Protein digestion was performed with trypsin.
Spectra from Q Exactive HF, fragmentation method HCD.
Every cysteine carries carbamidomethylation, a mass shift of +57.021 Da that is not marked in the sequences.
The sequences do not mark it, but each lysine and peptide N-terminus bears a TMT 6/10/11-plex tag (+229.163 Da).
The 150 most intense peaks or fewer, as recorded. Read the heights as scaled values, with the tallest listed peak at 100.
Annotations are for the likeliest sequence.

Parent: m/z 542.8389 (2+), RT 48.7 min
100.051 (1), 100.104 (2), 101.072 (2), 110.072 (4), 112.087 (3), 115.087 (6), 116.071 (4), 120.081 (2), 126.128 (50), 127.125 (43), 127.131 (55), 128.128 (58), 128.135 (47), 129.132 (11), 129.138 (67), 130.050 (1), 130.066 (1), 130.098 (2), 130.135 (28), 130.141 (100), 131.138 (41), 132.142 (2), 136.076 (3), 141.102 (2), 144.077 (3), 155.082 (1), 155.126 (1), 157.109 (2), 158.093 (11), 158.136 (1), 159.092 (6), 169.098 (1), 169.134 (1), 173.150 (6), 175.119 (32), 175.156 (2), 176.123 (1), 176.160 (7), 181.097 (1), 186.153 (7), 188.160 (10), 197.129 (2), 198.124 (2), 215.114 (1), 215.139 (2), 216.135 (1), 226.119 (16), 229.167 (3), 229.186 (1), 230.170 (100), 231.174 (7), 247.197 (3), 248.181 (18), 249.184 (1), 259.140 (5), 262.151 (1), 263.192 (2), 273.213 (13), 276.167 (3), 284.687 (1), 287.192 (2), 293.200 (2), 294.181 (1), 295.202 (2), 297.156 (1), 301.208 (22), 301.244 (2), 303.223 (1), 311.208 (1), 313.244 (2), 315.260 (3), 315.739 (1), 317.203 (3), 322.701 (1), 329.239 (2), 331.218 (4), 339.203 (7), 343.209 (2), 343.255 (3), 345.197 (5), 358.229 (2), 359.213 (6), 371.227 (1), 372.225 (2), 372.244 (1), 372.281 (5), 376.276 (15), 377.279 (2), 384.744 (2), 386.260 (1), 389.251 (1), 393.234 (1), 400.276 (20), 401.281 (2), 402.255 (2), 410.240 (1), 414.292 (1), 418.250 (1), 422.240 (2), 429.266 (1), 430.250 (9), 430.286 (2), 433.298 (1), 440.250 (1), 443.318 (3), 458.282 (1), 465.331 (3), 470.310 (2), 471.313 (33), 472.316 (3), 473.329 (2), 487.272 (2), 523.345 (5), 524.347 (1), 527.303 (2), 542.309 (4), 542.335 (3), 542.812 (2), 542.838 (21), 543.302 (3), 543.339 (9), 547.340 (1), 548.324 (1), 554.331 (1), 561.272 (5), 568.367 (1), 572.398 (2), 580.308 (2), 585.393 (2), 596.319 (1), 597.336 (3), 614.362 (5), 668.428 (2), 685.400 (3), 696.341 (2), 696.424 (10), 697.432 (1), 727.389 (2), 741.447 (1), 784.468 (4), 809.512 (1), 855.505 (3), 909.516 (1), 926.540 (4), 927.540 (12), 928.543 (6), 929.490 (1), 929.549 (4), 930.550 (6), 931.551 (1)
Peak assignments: 101.072 [Imm-Q], 112.087 [Imm-R-NH3], 126.128 [tag reporter], 127.125 [tag reporter], 127.131 [tag reporter], 128.128 [tag reporter], 128.135 [tag reporter], 129.132 [tag reporter], 129.138 [tag reporter], 130.135 [tag reporter], 130.141 [tag reporter], 131.138 [tag reporter], 132.142 [tag reporter M+1], 157.109 [y1-H2O], 158.093 [y1-NH3], 175.119 [y1], 176.123 [y1 M+1], 230.170 [intact tag], 231.174 [intact tag M+1], 259.140 [y2-NH3], 273.213 [a1], 276.167 [y2], 297.156 [internal-APQ], 301.208 [b1], 339.203 [internal-PQL], 372.225 [y3-NH3], 372.281 [a2], 389.251 [y3], 400.276 [b2], 401.281 [b2 M+1], 410.240 [internal-APQL], 440.250 [internal-PQLT], 443.318 [a3], 471.313 [b3], 472.316 [b3 M+1], 542.838 [p++], 543.339 [p++ M+1], 568.367 [b4], 597.336 [y5-NH3], 614.362 [y5], 668.428 [a5], 685.400 [y6], 696.424 [b5], 697.432 [b5 M+1], 784.468 [y7], 809.512 [b6]
Proposed peptides:
1) AVAPQLTR | very high
Modifications: only the fixed ones | Theoretical neutral mass: 1083.6603 Da | Error: +2.7 ppm | Cleavages seen: 7 of 7 | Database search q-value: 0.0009 | Observed mass: 1083.663 Da | Order not shown by the fragments: none